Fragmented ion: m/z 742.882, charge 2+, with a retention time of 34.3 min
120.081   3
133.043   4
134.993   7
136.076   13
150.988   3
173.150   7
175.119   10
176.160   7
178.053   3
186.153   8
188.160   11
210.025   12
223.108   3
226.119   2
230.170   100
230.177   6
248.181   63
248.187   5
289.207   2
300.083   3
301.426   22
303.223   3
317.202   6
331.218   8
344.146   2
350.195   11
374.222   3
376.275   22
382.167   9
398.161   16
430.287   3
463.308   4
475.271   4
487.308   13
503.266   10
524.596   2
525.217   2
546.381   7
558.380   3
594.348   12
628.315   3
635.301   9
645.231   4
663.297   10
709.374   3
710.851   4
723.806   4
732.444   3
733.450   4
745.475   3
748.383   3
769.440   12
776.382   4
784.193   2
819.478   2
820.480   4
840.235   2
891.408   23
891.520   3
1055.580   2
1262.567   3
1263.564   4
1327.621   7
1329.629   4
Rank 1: [+229.1629]-SGEC[+57.0215]IDMSK[+229.1629]
Confidence: almost certain, 99%
PTMs: a TMT 6/10/11-plex tag on the N-terminus, carbamidomethylation on C4 and a TMT 6/10/11-plex tag on K9
Monoisotopic mass: 1483.7416 Da
Share of listed intensity explained: 39%
Cleavages seen: 8 of 8
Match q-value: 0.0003
Measured neutral mass: 1483.749 Da
Stretches of unproven order: none
Assigned peaks:
120.081   3 unassigned
133.043   4 immonium C(cam)
134.993   7 unassigned
136.076   13 unassigned
150.988   3 unassigned
173.150   7 unassigned
175.119   10 unassigned
176.160   7 unassigned
178.053   3 unassigned
186.153   8 unassigned
188.160   11 unassigned
210.025   12 unassigned
223.108   3 unassigned
226.119   2 unassigned
230.170   100 intact tag
230.177   6 unassigned
248.181   63 unassigned
248.187   5 unassigned
289.207   2 a1
300.083   3 unassigned
301.426   22 unassigned
303.223   3 unassigned
317.202   6 b1
331.218   8 unassigned
344.146   2 unassigned
350.195   11 unassigned
374.222   3 b2
376.275   22 y1
382.167   9 unassigned
398.161   16 unassigned
430.287   3 unassigned
463.308   4 y2
475.271   4 a3
487.308   13 unassigned
503.266   10 b3
524.596   2 unassigned
525.217   2 unassigned
546.381   7 unassigned
558.380   3 unassigned
594.348   12 y3
628.315   3 unassigned
635.301   9 a4
645.231   4 unassigned
663.297   10 b4
709.374   3 y4
710.851   4 unassigned
723.806   4 unassigned
732.444   3 unassigned
733.450   4 unassigned
745.475   3 unassigned
748.383   3 a5
769.440   12 unassigned
776.382   4 b5
784.193   2 unassigned
819.478   2 unassigned
820.480   4 unassigned
840.235   2 unassigned
891.408   23 b6
891.520   3 unassigned
1055.580   2 unassigned
1262.567   3 unassigned
1263.564   4 unassigned
1327.621   7 unassigned
1329.629   4 unassigned

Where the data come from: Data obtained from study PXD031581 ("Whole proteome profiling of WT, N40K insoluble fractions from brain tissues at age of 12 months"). This one is from Mus musculus. Experimental condition: run type: fraction series; material: hippocampus; time: 12 months of age; extract: RIPA-insoluble fraction (8 M urea, 2% SDS); tmt mix: wild type and N40K transgenic; fraction: 34. The proteins were cleaved with trypsin. Setup: Q Exactive HF, HCD.